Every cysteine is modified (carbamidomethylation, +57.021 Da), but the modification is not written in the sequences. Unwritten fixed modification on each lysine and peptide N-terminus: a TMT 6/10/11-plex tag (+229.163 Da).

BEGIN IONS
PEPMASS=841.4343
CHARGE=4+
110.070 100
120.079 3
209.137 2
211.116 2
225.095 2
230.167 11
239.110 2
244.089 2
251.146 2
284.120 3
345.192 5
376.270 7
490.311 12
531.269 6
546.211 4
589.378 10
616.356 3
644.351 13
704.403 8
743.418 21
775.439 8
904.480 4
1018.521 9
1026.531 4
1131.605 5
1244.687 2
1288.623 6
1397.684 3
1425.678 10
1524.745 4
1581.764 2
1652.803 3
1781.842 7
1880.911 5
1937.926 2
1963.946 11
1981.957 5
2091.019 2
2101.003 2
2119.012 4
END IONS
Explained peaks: 376.27: y1 | 490.31: y2 | 589.38: y3 | 704.40: y4 | 775.44: y5 | 904.48: y6 | 1018.52: y7 | 1131.61: y8 | 1244.69: y9 | 345.19: b1 | 531.27: b2 | 644.35: b3 | 743.42: b4 | 1026.53: b7 | 1288.62: b9 | 1425.68: b10 | 1524.75: b11 | 1581.76: b12 | 1652.80: b13 | 1781.84: b14 | 1880.91: b15 | 1981.96: b16 | 2119.01: b17 | 1963.95: b16-H2O | 2101.00: b17-H2O | 616.36: a3 | 1397.68: a10 | 2091.02: a17 | 211.12: TH-CO internal | 239.11: TH internal | 244.09: NE internal | 251.15: HL internal | 284.12: PAD internal | 546.21: PADFD internal | 110.07: H immonium | 120.08: F immonium | 230.17: whole tag
Best hit: DWIVPADFDHVGAEVTHLINEADVNK
P(correct): 90%
Next best: none found
Modified residues: only the fixed ones
Chemical formula: C146[13C]8H234N36[15N]2O46
Intensity explained: 98%
Backbone bonds with an ion: 22 of 25
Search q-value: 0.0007
Source protein: Reticulocalbin-3 (NEMVEDRAFT_v1g174458, A7SUH8)
Protein's organism: Nematostella vectensis
Stretches of unproven order: P5-D7, F8-D9

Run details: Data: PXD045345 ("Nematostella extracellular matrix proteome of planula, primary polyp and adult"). The sample analysed here came from Nematostella vectensis. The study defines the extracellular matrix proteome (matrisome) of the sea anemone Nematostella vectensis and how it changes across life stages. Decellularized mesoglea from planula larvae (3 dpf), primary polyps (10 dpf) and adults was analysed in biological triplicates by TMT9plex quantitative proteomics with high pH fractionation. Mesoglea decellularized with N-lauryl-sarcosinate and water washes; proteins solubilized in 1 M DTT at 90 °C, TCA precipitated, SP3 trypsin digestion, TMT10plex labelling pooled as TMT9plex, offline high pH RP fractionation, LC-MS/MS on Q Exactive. Sample conditions: material: decellularized mesoglea (extracellular matrix). Digestion protease: trypsin. Acquisition instrument: Q Exactive.